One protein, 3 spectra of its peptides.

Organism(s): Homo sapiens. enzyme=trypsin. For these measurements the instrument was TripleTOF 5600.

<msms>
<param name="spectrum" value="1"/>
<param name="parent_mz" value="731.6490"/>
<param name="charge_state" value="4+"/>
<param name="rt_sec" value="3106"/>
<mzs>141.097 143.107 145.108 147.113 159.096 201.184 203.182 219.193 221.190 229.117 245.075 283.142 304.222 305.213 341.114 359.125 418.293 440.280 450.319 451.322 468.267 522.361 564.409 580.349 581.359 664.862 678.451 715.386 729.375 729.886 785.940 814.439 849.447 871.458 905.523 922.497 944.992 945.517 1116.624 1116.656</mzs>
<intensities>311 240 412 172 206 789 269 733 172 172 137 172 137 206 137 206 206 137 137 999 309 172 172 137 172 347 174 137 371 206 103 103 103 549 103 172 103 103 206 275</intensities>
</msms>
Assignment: [iTRAQ8plex]-YLPRPANPDEIGNFIDENLK[iTRAQ8plex] (prob. 99%)
Fragment matches:
| m/z | ion |
|---|---|
| 283.142 | int(PAN) |
| 305.213 | tag ion |
| 440.280 | a1 |
| 451.322 | y1 |
| 468.267 | b1 |
| 564.409 | y2 |
| 581.359 | b2 |
| 664.862 | b9²⁺ |
| 678.451 | y3 |
| 729.375 | b10²⁺ |
| 785.940 | b11²⁺ |
| 814.439 | b12²⁺ |
| 871.458 | b13²⁺ |
| 922.497 | y5 |
| 944.992 | b14²⁺ |
| 1116.656 | b7 |

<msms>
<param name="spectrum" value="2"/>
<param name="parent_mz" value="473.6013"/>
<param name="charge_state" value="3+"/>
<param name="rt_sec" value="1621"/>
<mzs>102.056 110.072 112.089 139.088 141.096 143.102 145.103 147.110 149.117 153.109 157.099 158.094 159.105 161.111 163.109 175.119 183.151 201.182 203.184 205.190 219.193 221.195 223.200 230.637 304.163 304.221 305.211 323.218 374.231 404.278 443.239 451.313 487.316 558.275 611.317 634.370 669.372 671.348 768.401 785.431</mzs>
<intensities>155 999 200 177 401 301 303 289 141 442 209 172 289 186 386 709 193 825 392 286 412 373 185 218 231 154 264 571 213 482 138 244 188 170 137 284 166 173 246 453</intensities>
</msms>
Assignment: [iTRAQ8plex]-VTEPLDRER (prob. 99%)
Fragment matches:
| m/z | ion |
|---|---|
| 102.056 | imm(E) |
| 112.089 | imm(R-NH3) |
| 158.094 | y1-NH3 |
| 175.119 | y1 |
| 230.637 | y3²⁺ |
| 304.163 | y2 |
| 404.278 | b1 |
| 443.239 | y3-NH3 |
| 487.316 | b2-H2O |
| 611.317 | int(PLDRE) |
| 634.370 | b3 |
| 671.348 | y5-NH3 |
| 768.401 | y6-NH3 |
| 785.431 | y6 |

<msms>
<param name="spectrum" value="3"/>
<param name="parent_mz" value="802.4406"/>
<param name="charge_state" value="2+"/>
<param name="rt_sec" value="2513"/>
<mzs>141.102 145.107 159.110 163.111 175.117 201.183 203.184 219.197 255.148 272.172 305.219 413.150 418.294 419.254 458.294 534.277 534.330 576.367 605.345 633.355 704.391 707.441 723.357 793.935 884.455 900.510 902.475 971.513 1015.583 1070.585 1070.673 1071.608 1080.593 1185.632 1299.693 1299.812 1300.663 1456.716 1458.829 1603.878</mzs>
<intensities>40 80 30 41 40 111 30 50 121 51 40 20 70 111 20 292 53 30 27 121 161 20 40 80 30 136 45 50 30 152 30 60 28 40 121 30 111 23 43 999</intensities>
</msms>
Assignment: [iTRAQ8plex]-NDVAPTLMSVPR (prob. 99%)
Fragment matches:
| m/z | ion |
|---|---|
| 175.117 | y1 |
| 255.148 | y2-NH3 |
| 272.172 | y2 |
| 419.254 | b1 |
| 534.277 | b2 |
| 605.345 | a3 |
| 633.355 | b3 |
| 704.391 | b4 |
| 793.935 | precursor-NH3²⁺ |
| 900.510 | y8 |
| 902.475 | b6 |
| 1015.583 | b7 |
| 1070.585 | y10 |
| 1185.632 | y11 |
| 1603.878 | precursor |

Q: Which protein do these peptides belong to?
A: Cadherin-1 (CDH1, P12830).

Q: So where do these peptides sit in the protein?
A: VTEPLDRER (216-224), NDVAPTLMSVPR (785-796), YLPRPANPDEIGNFIDENLK (797-816).

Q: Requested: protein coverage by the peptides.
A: The peptides include 41 of the 882 residues of the protein (5%).